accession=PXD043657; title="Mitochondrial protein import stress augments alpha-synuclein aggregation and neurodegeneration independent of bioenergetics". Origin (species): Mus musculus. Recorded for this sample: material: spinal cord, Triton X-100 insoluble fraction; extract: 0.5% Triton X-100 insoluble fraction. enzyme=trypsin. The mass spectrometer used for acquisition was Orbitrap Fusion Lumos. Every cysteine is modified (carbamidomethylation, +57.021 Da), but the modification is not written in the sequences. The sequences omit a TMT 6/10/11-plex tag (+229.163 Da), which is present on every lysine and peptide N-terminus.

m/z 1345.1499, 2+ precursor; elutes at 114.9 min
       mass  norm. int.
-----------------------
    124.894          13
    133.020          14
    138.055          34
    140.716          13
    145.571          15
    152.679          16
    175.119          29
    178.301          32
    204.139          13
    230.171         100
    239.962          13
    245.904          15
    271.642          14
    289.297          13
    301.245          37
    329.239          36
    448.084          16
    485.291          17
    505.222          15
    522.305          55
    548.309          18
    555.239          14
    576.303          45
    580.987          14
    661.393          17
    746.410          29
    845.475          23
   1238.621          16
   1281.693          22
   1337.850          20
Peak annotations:
175.119,y1 +R
522.305,y4 +SFL
1238.621,y11
329.239,b1 +V
576.303,b3 +SC
746.410,b5 +LG
845.475,b6 +V
301.245,a1
548.309,a3
230.171,tag ion
Rank 1: VSCLGVTDDGM(ox)AVATGSWDSFLR [0.90]
Chemical formula: C112[13C]4H182N29[15N]O39S2; Theoretical neutral mass: 2688.2726 Da; Mass error: +4.7 ppm; Bonds covered: 7 of 22; Taxon: Mus musculus; Measured neutral mass: 2688.285 Da